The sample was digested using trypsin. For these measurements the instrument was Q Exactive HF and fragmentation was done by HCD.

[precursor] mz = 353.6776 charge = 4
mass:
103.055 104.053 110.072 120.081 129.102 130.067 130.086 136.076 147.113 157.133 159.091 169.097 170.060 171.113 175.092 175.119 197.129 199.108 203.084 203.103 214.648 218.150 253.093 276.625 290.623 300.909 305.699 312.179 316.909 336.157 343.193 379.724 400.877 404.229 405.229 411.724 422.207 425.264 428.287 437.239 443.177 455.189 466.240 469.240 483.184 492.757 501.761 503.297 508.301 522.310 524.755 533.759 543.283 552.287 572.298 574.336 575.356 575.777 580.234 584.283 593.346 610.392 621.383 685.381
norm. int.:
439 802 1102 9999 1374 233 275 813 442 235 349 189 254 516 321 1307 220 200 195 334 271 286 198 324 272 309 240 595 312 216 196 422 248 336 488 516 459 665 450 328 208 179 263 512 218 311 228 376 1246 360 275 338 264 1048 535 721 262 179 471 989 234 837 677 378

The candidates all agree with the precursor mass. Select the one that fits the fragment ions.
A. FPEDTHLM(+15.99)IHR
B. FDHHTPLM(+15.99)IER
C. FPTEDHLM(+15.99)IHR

Answer: C
b and y ions that find a matching peak: 9 for A, 2 for B and 11 for C.

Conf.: almost certain
Explained peaks:
- 104.053: imm M
- 110.072: imm H
- 120.081: imm F
- 171.113: internal PT-CO
- 175.119: y1
- 199.108: internal PT
- 253.093: internal DH
- 312.179: y2
- 316.909: y10^4
- 343.193: y5^2
- 379.724: y6-CH4SO^2
- 411.724: y6^2
- 422.207: y10^3
- 425.264: y3
- 437.239: y7-CH4SO^2
- 443.177: internal PTED
- 469.240: y7^2
- 483.184: internal TEDH
- 501.761: y8-CH4SO^2
- 508.301: y4-CH4SO
- 524.755: y8-H2O^2
- 533.759: y8^2
- 552.287: y9-CH4SO^2
- 572.298: y4
- 580.234: internal PTEDH
- 584.283: y9^2
- 621.383: y5-CH4SO
- 685.381: y5